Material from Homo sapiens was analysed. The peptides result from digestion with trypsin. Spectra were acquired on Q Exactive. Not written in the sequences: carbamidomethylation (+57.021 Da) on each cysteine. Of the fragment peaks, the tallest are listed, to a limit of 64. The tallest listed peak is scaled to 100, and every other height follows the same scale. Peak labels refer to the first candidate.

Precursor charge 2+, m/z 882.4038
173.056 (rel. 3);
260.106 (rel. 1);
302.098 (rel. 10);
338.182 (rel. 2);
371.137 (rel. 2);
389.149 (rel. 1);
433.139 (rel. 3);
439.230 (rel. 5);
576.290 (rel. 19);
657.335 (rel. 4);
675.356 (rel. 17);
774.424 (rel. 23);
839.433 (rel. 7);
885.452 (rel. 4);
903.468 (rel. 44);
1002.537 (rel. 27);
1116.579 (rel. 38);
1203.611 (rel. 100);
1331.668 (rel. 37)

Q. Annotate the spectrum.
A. 338.182 = y2 +YR; 439.230 = y3 +T; 576.290 = y4 +H; 675.356 = y5 +V; 774.424 = y6 +V; 903.468 = y7 +E; 1002.537 = y8 +V; 1116.579 = y9 +N; 1203.611 = y10 +S; 1331.668 = y11 +Q; 173.056 = b1 +(+43.01)-E; 302.098 = b2 +E; 433.139 = b3 +M; 885.452 = y7-H2O; 260.106 = int(MQ); 371.137 = int(EMQ-H2O); 389.149 = int(EMQ)

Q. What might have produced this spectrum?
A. (+43.01)-EEMQSNVEVVHTYR, probability 90%

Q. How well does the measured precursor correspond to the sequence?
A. m/z (calc) = 882.4045; error = -0.8 ppm.

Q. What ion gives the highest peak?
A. At m/z 1203.611: y10, corresponding to the last 10 residues (SNVEVVHTYR), charge 1+.

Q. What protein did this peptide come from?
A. Protein NDRG1 (NDRG1, Q92597), residues 199 to 212.